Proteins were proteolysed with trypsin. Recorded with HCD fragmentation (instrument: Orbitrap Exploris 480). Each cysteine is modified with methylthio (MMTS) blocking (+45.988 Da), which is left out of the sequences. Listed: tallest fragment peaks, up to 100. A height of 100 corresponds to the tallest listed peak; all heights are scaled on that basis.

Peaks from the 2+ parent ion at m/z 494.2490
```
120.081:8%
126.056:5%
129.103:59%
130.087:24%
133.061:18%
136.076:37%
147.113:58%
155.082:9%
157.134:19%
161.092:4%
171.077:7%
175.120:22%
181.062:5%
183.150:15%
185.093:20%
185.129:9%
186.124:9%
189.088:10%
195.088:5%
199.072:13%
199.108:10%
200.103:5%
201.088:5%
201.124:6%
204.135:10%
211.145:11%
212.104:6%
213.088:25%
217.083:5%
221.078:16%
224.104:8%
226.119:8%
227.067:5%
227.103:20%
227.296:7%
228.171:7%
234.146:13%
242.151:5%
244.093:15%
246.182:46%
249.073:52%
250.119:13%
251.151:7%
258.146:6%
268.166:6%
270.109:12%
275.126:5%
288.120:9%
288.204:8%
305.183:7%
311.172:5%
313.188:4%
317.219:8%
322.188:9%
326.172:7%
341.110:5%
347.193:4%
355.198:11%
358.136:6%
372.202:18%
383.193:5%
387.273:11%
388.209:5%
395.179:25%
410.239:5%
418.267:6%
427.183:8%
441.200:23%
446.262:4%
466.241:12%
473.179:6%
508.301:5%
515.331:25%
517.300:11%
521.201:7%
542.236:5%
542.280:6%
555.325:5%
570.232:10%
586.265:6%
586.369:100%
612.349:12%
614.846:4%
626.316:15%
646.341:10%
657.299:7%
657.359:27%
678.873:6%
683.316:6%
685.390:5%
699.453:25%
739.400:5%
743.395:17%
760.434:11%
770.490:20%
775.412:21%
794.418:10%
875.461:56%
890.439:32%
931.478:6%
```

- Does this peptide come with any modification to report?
  None.

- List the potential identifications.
  PDYGHLASK (confidence 0.99)

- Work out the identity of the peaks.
  147.11 is y1; 234.15 is y2; 305.18 is y3; 418.27 is y4; 555.33 is y5; 612.35 is y6; 775.41 is y7; 388.21 is y7²⁺; 890.44 is y8; 213.09 is b2; 570.23 is b5; 683.32 is b6; 129.10 is y1-H2O; 130.09 is y1-NH3; 201.12 is y4-NH3²⁺; 185.09 is a2; 542.24 is a5; 322.19 is internal HLA; 473.18 is internal DYGH; 136.08 is Imm-Y